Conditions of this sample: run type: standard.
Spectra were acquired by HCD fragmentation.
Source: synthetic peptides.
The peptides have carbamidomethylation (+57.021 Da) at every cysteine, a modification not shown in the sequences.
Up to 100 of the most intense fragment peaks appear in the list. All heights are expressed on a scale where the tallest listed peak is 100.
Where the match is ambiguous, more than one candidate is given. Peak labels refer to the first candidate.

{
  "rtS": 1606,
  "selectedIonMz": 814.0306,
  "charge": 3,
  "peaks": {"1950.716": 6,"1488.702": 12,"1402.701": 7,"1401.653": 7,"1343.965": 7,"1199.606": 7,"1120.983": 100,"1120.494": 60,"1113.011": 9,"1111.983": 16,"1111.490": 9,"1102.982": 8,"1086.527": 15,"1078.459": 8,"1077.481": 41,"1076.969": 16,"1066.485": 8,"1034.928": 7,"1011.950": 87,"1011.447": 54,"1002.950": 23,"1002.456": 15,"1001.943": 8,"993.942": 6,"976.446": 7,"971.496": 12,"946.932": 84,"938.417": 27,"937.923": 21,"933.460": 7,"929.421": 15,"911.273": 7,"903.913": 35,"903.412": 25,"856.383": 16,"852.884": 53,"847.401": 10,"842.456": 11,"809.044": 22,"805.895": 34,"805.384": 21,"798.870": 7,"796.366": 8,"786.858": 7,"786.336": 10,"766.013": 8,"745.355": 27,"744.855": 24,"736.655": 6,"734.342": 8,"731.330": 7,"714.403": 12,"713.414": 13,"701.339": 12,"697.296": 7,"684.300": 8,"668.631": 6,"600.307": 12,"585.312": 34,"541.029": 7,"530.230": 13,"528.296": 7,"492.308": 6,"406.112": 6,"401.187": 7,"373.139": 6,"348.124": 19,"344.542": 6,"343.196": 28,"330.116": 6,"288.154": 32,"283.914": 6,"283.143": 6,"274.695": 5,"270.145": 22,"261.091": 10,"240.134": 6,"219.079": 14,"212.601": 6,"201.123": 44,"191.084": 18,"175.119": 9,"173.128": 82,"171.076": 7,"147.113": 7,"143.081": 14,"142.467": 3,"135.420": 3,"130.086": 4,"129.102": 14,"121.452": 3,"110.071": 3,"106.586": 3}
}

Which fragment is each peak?
1011.95 y18^2+ isotope | 946.93 y17^2+ | 173.13 a2 | 1120.49 y20^2+ | 1011.45 y18^2+ | 852.88 y15^2+ | 201.12 b2 | 903.91 y16^2+ isotope | 585.31 y5 | 288.15 b3 | 938.42 y17-17^2+ | 745.36 y13^2+ isotope | 903.41 y16^2+ | 744.86 y13^2+ | 1002.95 y18-17^2+ | 270.15 b3-18 | 937.92 y17-18^2+ | 348.12 int. SME | 191.08 int. SM-28 | 1076.97 y19^2+ | 1111.98 y20-17^2+ | 1002.46 y18-18^2+ | 1086.53 y9 | 219.08 int. SM | 713.41 y6 | 530.23 b5-18 | 701.34 y12^2+ | 1488.70 y13 | 971.50 y8 | 600.31 y10^2+ | 842.46 y7 | 261.09 int. ME | 175.12 y1 | 1111.49 y20-18^2+ | 1401.65 y12 | 1199.61 y10 | 528.30 y4 | 401.19 b4-18 | 330.12 int. SME-18 | 283.14 int. GPQ

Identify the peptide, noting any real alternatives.
1. SLSMESTSESSDLDEEKGPQQR, 0.99

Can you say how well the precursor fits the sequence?
With a calculated m/z of 814.0309, the error comes to -0.3 ppm.